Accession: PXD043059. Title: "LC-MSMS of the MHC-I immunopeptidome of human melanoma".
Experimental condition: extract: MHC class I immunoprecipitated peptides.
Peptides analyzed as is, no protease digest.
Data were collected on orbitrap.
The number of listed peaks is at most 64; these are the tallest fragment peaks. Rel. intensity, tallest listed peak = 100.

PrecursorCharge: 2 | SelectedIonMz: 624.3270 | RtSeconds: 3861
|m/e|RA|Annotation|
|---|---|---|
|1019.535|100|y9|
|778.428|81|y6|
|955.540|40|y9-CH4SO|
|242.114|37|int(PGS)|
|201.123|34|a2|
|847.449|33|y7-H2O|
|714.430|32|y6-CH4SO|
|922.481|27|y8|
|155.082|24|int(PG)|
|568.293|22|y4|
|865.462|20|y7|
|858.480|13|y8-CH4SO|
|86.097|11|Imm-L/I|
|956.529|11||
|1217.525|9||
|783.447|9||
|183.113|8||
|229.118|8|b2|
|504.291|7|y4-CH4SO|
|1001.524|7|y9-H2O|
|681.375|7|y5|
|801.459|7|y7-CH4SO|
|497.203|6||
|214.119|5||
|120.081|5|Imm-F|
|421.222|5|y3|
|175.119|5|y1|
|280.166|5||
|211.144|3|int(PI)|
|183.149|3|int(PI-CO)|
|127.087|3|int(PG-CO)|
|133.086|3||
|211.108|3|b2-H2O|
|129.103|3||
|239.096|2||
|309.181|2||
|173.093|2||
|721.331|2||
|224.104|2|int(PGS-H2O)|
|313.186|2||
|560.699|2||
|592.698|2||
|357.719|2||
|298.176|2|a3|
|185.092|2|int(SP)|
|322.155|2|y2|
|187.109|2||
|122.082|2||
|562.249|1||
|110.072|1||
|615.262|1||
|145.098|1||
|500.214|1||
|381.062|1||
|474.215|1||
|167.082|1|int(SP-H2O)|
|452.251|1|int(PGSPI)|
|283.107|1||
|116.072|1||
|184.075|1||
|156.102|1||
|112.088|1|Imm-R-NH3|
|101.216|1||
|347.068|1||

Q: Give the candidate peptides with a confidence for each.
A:
- EVPGSPIFVM(ox)R | 0.99

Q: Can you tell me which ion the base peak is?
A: At m/z 1019.535: y9, corresponding to the last 9 residues (PGSPIFVMR), charge 1+.